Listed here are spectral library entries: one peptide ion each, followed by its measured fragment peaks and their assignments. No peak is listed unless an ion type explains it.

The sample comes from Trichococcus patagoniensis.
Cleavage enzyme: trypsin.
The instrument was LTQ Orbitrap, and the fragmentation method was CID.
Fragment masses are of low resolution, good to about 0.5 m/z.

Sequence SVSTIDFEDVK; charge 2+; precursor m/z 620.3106
<pre>
{274.1, 10} "b3"
{575.1, 12} "a6"
{611.3, 37} "precursor-H2O++"
{752.1, 52} "y6"
{865.3, 19} "y7"
{966.3, 30} "y8"
{1035.4, 5} "y9-H2O"
{1053.2, 100} "y9"
{1075.3, 19} "b10-H2O"
</pre>
Confidence: 0.99

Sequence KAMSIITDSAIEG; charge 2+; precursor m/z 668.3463
<pre>
{205.1, 5} "y2"
{317.9, 3} "y3"
{475.9, 3} "y5"
{531.3, 10} "b5"
{566.2, 17} "b11++"
{621.7, 26} "b12-H2O++"
{630.6, 83} "b12++"
{644.2, 23} "b6"
{659.1, 20} "precursor-H2O++"
{692.2, 15} "y7"
{745.2, 6} "b7"
{805.2, 13} "y8"
{1000.2, 3} "b10-H2O"
{1018.3, 29} "b10"
{1131.5, 100} "b11"
</pre>
Confidence: 0.99

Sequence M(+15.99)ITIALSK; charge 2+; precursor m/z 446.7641
<pre>
{147.1, 3} "y1"
{233.0, 34} "a2"
{234.3, 10} "y2"
{261.1, 19} "b2"
{344.1, 2} "b3-H2O"
{347.3, 4} "y3"
{362.1, 8} "b3"
{418.2, 11} "y4"
{437.8, 41} "precursor-H2O++"
{531.4, 10} "y5"
{632.2, 100} "y6"
</pre>
Confidence: 0.98